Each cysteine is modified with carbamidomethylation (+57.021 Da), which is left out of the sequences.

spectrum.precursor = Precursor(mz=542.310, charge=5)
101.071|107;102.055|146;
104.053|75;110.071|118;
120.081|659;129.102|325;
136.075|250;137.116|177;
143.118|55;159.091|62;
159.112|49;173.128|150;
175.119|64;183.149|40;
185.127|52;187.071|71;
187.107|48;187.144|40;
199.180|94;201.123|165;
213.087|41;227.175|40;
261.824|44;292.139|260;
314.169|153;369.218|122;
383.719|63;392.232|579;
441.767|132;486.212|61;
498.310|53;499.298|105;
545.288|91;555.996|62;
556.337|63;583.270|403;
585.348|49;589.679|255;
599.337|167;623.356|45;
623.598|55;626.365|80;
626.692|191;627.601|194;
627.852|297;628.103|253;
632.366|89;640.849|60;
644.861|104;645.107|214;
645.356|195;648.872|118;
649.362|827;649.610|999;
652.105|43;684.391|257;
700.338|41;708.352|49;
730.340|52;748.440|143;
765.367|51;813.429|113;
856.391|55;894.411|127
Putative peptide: ISVREPMQTGIKAVDSLVPIGRGQR (0.99)
Mods: none
Elemental formula: C116H203N37O35S
Calculated monoisotopic mass: 2706.4963 Da
Explained intensity: 28%
Backbone bonds with an ion: 12 of 24
Observed mass: 2706.514 Da
Residues whose order the peaks leave open: I1-S2, V3-M7, G10-I11, D15-S16, P19-Q24
Assigned peaks:
101.071|107 = imm(Q);102.055|146 = imm(E);
104.053|75 = imm(M);110.071|118 = n/a;
120.081|659 = n/a;129.102|325 = n/a;
136.075|250 = n/a;137.116|177 = n/a;
143.118|55 = n/a;159.091|62 = n/a;
159.112|49 = n/a;173.128|150 = a2;
175.119|64 = y1;183.149|40 = n/a;
185.127|52 = n/a;187.071|71 = n/a;
187.107|48 = n/a;187.144|40 = n/a;
199.180|94 = n/a;201.123|165 = b2;
213.087|41 = n/a;227.175|40 = n/a;
261.824|44 = y7^3+;292.139|260 = n/a;
314.169|153 = n/a;369.218|122 = n/a;
383.719|63 = y7-NH3^2+;392.232|579 = y7^2+;
441.767|132 = y8^2+;486.212|61 = n/a;
498.310|53 = y9^2+;499.298|105 = y14^3+;
545.288|91 = n/a;555.996|62 = y16^3+;
556.337|63 = n/a;583.270|403 = n/a;
585.348|49 = n/a;589.679|255 = y17^3+;
599.337|167 = y11^2+;623.356|45 = n/a;
623.598|55 = n/a;626.365|80 = n/a;
626.692|191 = n/a;627.601|194 = n/a;
627.852|297 = n/a;628.103|253 = n/a;
632.366|89 = y18^3+;640.849|60 = n/a;
644.861|104 = n/a;645.107|214 = n/a;
645.356|195 = n/a;648.872|118 = y12^2+;
649.362|827 = n/a;649.610|999 = n/a;
652.105|43 = n/a;684.391|257 = y13^2+;
700.338|41 = n/a;708.352|49 = n/a;
730.340|52 = n/a;748.440|143 = y14^2+;
765.367|51 = n/a;813.429|113 = b7;
856.391|55 = n/a;894.411|127 = n/a

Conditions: The sample derives from Homo sapiens. Conditions of this sample: material: prostate tissue (FFPE radical prostatectomy); extract: whole cell protein extract, SAX fractionated; method: Super-SILAC spike-in reference, Q Exactive. Digestion was done with trypsin. The fragments were produced by HCD.